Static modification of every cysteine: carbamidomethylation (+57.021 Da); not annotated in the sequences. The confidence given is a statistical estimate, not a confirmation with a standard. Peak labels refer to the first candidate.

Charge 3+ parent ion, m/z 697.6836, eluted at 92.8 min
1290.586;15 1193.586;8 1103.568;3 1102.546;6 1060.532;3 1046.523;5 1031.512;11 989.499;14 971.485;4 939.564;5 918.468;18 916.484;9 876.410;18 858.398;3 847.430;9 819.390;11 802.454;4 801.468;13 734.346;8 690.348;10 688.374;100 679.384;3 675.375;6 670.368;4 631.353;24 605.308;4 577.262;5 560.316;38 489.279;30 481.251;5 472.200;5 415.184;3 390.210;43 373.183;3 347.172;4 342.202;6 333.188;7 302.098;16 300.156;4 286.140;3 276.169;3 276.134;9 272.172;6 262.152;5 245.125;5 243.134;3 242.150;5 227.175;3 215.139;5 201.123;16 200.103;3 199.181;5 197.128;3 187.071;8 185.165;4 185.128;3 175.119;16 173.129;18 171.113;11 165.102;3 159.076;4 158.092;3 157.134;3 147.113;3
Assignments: 175.119 is y1; 262.152 is y2; 333.188 is y3; 390.210 is y4; 489.279 is y5; 560.316 is y6; 631.353 is y7; 688.374 is y8; 916.484 is y10; 1031.512 is y11; 1102.546 is y12; 577.262 is b5; 690.348 is b6; 819.390 is b7; 876.410 is b8; 989.499 is b9; 1060.532 is b10; 1290.586 is b12; 158.092 is y1-NH3; 245.125 is y2-NH3; 373.183 is y4-NH3; 670.368 is y8-H2O; 858.398 is b8-H2O; 971.485 is b9-H2O; 157.134 is int(LA-CO); 159.076 is int(AS); 171.113 is int(GL); 185.128 is int(LA); 187.071 is int(EG); 200.103 is int(GAA); 215.139 is int(EI-CO); 242.150 is int(GLA); 243.134 is int(EI); 276.169 is int(FK); 286.140 is int(DLG); 300.156 is int(IEG); 302.098 is int(ADD); 415.184 is int(LADD)
Interpretation: GDFKEIEGLADDLGAAVGASR
How sure: confident, 99%
Lower-ranked matches: none in contention
Molecular formula: C89H143N25O33
Mass error: +0.5 ppm
Share of listed intensity explained: 72%
Organism: Myxococcus xanthus
Measured neutral mass: 2090.029 Da
Residues whose order the peaks leave open: G1-E5
Another precursor seems to contribute: TVFQALEDAFPR (2+, m/z 697.36): 201.123 is b2; 272.172 is y2; 605.308 is y5; 734.346 is y6; 847.430 is y7; 918.468 is y8; 1046.523 is y9

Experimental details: The sample was sourced from Myxococcus xanthus DK 1622. Sample details: strain: DK1622 derivative. Protease: trypsin. Note that the instrument was Q Exactive.